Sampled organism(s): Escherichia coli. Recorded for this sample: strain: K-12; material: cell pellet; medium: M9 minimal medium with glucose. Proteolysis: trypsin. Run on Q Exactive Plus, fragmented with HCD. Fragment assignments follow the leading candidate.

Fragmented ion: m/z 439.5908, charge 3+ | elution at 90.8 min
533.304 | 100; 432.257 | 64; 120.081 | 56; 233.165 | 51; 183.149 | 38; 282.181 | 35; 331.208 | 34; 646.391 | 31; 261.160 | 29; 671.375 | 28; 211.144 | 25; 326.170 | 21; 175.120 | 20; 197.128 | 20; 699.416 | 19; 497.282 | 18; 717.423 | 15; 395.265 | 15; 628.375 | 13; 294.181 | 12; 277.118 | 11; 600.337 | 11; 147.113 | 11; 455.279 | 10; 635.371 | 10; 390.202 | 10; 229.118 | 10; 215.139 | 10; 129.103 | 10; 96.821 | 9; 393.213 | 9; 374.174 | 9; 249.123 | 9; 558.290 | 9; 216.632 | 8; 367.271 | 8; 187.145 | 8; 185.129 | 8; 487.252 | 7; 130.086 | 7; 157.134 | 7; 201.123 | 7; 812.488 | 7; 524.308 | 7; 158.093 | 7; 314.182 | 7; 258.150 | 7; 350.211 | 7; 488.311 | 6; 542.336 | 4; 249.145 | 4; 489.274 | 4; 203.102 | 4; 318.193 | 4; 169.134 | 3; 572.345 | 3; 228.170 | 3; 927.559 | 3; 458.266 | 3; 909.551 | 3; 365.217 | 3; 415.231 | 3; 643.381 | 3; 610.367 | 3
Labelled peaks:
175.120: y1
331.208: y3
432.257: y4
216.632: y4^2
533.304: y5
646.391: y6
717.423: y7
927.559: y9
261.160: b2
390.202: b3
487.252: b4
600.337: b5
671.375: b6
158.093: y1-17
314.182: y3-17
415.231: y4-17
258.150: y5-18^2
628.375: y6-18
699.416: y7-18
350.211: y7-18^2
812.488: y8-18
909.551: y9-18
455.279: y9-18^2
233.165: a2
572.345: a5
643.381: a6
157.134: int LA-28
183.149: int PL-28
185.129: int LA
187.145: int LT-28
197.128: int LT-18
203.102: int TT
211.144: int PL
215.139: int LT
249.123: int FE-28
277.118: int FE
282.181: int PLA
395.265: int PLAL
120.081: imm(F)
ID: IFEPLALTTGVR, very strong
Calculated monoisotopic mass: 1315.7500 Da | Backbone bonds with an ion: 9 of 11 | Protein match: Colicin I receptor (cirA, P17315) | Protein positions: 372-383 | Species: Escherichia coli | Neutral mass: 1315.751 Da | Order taken from the database: I1-F2, G10-V11